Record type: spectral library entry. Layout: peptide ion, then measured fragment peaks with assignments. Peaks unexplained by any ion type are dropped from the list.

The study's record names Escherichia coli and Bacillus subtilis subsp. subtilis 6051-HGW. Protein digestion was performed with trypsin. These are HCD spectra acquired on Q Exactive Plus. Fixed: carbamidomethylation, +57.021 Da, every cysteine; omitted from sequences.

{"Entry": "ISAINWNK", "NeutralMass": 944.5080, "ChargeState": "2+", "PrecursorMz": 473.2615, "m_z": [84.081,86.097,129.102,130.086,131.082,147.113,157.134,159.076,173.128,183.112,185.129,201.123,228.134,254.149,261.156,272.161,273.135,299.171,301.129,447.237,561.278,674.364,745.400,832.429], "ab": [6,100,10,3,3,3,3,1,16,7,2,12,2,7,5,1,1,1,3,5,9,4,7,6], "ann": ["imm K-NH3","imm L/I","y1-H2O","y1-NH3","int. SA-CO","y1","int. AI-CO","int. SA","a2","b2-H2O","int. AI","b2","int. IN","b3-H2O","y2","b3","int. NW-CO","int. AIN","int. NW","y3","y4","y5","y6","y7"]}
Assignment confidence: very high, 99%

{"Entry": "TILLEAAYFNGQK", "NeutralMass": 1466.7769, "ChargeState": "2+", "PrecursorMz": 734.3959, "m_z": [120.081,136.076,147.113,187.144,199.181,215.139,227.176,243.134,328.222,332.192,446.233,593.306,756.364,827.415,898.435,1027.484,1140.550,1253.642], "ab": [9,9,5,100,20,89,19,7,40,6,9,10,11,18,32,34,20,20], "ann": ["imm F","imm Y","y1","a2","int. IL-CO","b2","int. IL","int. LE","b3","y3","y4","y5","y6","y7","y8","y9","y10","y11"]}
Assignment confidence: very high, 99%